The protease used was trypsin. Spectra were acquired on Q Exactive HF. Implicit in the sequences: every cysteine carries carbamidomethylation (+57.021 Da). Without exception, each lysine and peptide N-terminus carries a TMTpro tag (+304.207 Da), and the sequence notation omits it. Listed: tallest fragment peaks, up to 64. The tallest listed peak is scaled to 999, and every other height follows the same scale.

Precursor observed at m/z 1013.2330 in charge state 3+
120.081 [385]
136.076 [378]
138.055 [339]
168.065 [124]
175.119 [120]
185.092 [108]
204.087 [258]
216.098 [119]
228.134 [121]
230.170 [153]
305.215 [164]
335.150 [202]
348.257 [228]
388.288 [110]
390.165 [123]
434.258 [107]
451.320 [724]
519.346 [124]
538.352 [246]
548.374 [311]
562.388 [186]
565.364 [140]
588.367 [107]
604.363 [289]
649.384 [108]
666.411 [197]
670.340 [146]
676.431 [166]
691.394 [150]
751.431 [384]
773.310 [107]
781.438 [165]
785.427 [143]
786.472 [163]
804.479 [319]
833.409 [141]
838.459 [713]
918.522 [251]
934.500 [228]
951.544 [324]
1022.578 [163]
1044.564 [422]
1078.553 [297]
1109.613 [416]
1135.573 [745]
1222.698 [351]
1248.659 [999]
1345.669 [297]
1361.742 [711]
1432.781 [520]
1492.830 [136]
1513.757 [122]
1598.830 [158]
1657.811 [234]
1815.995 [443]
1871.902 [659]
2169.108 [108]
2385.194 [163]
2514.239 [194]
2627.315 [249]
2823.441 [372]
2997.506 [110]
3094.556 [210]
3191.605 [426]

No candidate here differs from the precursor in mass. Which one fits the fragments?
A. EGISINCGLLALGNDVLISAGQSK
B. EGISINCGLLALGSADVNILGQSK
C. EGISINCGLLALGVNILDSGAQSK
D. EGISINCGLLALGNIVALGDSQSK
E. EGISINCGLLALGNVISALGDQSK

E; EGISINCGLLALGNVISALGDQSK. Count of matched b and y ions: 14 for A, 14 for B, 17 for C, 15 for D and 21 for E.

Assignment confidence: near certain
Interpreted peaks:
| m/z | ion |
|---|---|
| 216.098 | internal QS |
| 228.134 | internal IN |
| 305.215 | tag ion |
| 434.258 | b1 |
| 451.320 | y1 |
| 538.352 | y2 |
| 604.363 | b3 |
| 649.384 | y3-NH3 |
| 666.411 | y3 |
| 691.394 | b4 |
| 781.438 | y4 |
| 786.472 | b5-H2O |
| 804.479 | b5 |
| 838.459 | y5 |
| 918.522 | b6 |
| 951.544 | y6 |
| 1022.578 | y7 |
| 1078.553 | b7 |
| 1109.613 | y8 |
| 1135.573 | b8 |
| 1222.698 | y9 |
| 1248.659 | b9 |
| 1361.742 | b10 |
| 1432.781 | b11 |
| 1492.830 | y12 |
| 1815.995 | b15 |